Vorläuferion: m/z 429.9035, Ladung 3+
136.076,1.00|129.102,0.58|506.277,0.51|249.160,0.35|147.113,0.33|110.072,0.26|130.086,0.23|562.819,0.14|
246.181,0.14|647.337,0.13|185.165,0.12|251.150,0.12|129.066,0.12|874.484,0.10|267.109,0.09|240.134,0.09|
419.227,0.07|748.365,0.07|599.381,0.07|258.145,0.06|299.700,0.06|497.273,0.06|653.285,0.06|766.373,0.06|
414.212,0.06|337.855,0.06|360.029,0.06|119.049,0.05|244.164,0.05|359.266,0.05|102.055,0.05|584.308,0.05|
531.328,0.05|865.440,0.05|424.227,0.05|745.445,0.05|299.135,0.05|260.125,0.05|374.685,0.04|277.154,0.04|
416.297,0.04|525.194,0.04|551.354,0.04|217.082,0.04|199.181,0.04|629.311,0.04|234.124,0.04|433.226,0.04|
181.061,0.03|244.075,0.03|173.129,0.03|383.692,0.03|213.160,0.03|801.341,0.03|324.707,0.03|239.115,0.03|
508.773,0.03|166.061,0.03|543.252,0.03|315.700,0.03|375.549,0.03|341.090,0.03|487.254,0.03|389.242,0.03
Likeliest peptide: YLHEEEKIVK
Probability: 99%
Not ruled out: nothing close
Modified residues: none | Molecular formula: C59H94N14O18 | Theoretical neutral mass: 1286.6871 Da | Precursor error: +1.3 ppm | Backbone bonds with an ion: 8 of 9 | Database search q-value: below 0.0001 | From protein: Sickle tail protein homolog (KIAA1217, Q5T5P2) | Species: Homo sapiens | Measured neutral mass: 1286.689 Da
Annotation: 147.113 = y1 +K | 246.181 = y2 +V | 359.266 = y3 +I | 745.445 = y6 +EEK | 874.484 = y7 +E | 506.277 = y8++ +H | 337.855 = y8+++ | 562.819 = y9++ +L | 375.549 = y9+++ | 277.154 = b2 +YL | 414.212 = b3 +H | 543.252 = b4 +E | 801.341 = b6 +EE | 129.102 = y1-H2O | 130.086 = y1-NH3 | 599.381 = y5-NH3 | 299.700 = y5-H2O++ | 497.273 = y8-H2O++ | 249.160 = a2 | 424.227 = p-NH3+++ | 185.165 = internal-IV-CO | 213.160 = internal-IV | 239.115 = internal-HE-CO | 240.134 = internal-EK-H2O | 251.150 = internal-LH | 258.145 = internal-EK | 267.109 = internal-HE | 525.194 = internal-HEEE | 102.055 = E immonium | 110.072 = H immonium | 136.076 = Y immonium

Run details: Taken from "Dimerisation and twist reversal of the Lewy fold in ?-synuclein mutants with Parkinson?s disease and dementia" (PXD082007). Sample origin: Homo sapiens. Conditions of this sample: material: brain; extract: sarkosyl-insoluble fraction; clinical group: Parkinson's disease; method: label-free LC-MS/MS, Q Exactive Plus. Protease: trypsin. Frag. method: HCD.